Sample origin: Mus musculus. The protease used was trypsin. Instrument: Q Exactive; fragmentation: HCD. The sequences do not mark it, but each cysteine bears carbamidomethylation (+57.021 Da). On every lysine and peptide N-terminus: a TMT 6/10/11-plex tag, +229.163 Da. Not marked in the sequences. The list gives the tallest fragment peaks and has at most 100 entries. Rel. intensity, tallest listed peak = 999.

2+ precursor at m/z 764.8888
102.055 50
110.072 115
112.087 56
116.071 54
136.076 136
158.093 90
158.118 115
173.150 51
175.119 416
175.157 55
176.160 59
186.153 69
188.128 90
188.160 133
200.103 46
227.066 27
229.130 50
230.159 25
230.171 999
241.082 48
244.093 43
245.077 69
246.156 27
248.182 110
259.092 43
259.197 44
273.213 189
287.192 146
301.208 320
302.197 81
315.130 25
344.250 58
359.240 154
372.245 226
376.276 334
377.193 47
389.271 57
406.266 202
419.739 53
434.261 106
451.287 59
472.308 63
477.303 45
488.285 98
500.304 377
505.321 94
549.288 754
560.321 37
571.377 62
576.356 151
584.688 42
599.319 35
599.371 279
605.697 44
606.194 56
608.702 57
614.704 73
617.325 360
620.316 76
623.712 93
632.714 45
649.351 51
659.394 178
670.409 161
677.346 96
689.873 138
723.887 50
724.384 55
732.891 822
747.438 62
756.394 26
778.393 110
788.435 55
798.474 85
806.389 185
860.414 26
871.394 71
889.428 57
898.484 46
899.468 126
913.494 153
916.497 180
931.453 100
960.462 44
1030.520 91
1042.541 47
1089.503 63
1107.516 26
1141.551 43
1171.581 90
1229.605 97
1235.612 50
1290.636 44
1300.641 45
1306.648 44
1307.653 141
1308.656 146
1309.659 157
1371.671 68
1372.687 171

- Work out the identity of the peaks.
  {"Imm-E": 102.06, "tag ion": 230.17, "a1": 259.20, "b1": 287.19, "y1": 376.28, "a2": 406.27, "b2": 434.26, "y2": 505.32, "b3": 549.29, "y3": 576.36, "a4": 649.35, "y4-CH4SO": 659.39, "b4": 677.35, "precursor-CH4SO^2+": 732.89, "a5": 778.39, "y5-CH4SO": 788.44, "b5": 806.39, "b6-CH4SO": 889.43, "y6-CH4SO": 916.50, "b7-CH4SO": 960.46, "b8-CH4SO": 1089.50}

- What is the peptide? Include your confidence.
  - GFDQEM[Oxidation]AEK - confident, 99%

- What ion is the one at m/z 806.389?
  m/z 806.389 corresponds to b5, i.e. the first 5 residues (GFDQE), charge 1+.